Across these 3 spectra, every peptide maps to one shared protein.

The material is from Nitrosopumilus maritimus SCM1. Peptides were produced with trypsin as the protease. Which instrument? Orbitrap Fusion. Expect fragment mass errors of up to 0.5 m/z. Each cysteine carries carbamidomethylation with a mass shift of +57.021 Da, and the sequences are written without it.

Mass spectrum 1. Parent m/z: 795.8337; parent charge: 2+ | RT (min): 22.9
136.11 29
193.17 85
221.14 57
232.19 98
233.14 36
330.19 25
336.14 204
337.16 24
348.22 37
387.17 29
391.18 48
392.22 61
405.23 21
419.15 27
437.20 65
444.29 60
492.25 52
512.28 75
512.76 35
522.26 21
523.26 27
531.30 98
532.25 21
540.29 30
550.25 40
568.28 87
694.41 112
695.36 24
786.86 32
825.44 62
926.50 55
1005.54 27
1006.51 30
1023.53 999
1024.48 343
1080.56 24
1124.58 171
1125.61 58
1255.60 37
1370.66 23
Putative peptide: GYDMTPTMYSPDGR - secure
Identified fragments: 1023.53 (y9), 1024.48 (y9 13C), 336.14 (b3), 1124.58 (y10), 694.41 (y6), 531.30 (y5), 232.19 (y2), 568.28 (b5), 193.17 (a2), 512.28 (y9^2), 825.44 (y7), 444.29 (y4), 1125.61 (y10 13C), 221.14 (b2), 926.50 (y8), 550.25 (b5-H2O), 1255.60 (y11), 786.86 (precursor-H2O^2), 540.29 (a5), 1006.51 (y9-NH3), 136.11 (Y immonium), 1005.54 (y9-H2O), 330.19 (y3-NH3), 695.36 (y6 13C), 1370.66 (y12), 532.25 (y5 13C)

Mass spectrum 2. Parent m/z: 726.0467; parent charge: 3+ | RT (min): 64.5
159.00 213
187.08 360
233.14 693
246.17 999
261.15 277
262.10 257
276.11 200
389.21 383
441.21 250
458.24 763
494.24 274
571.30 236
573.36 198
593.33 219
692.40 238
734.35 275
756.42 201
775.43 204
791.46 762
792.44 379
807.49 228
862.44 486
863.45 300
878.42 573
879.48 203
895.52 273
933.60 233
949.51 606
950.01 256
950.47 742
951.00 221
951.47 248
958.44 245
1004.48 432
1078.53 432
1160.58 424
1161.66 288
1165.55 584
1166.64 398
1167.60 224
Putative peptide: IFQVDYHIGVAAAGYIPDAR - secure
Identified fragments: 246.17 (y2), 458.24 (y4), 791.46 (y7), 233.14 (a2), 862.44 (y8), 1004.48 (y10), 1160.58 (y12), 389.21 (b3), 792.44 (y7 13C), 863.45 (y8 13C), 1161.66 (y12 13C), 261.15 (b2), 734.35 (y6), 494.24 (y10-NH3^2 or y10-H2O^2), 441.21 (y4-NH3), 958.44 (y18^2), 571.30 (y5), 933.60 (y9)

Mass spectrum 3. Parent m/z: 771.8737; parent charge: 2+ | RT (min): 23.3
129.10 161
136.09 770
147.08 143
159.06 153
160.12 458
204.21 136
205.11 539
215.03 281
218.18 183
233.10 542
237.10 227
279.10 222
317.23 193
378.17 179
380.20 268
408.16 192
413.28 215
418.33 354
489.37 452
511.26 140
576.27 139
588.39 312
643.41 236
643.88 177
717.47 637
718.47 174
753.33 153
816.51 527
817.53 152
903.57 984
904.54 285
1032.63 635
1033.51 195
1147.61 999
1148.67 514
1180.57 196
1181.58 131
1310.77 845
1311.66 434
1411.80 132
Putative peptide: MTYDESVEVATVAK - secure
Identified fragments: 1147.61 (y11), 903.57 (y9), 1310.77 (y12), 136.09 (Y immonium), 717.47 (y7), 1032.63 (y10), 233.10 (b2), 205.11 (a2), 816.51 (y8), 1148.67 (y11 13C), 489.37 (y5), 1311.66 (y12 13C), 418.33 (y4), 588.39 (y6), 904.54 (y9 13C), 215.03 (b2-H2O), 1033.51 (y10 13C), 317.23 (y3), 218.18 (y2), 378.17 (b3-H2O), 718.47 (y7 13C), 129.10 (y1-H2O), 817.53 (y8 13C), 147.08 (y1), 511.26 (b4), 1411.80 (y13)

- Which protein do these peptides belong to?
  Proteasome endopeptidase complex (Nmar_1314, A9A2H1).

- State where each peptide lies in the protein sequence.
  GYDMTPTMYSPDGR (6-19), IFQVDYHIGVAAAGYIPDAR (65-84), MTYDESVEVATVAK (99-112).

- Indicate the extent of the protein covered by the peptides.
  Together they cover 48 out of 240 residues (20%).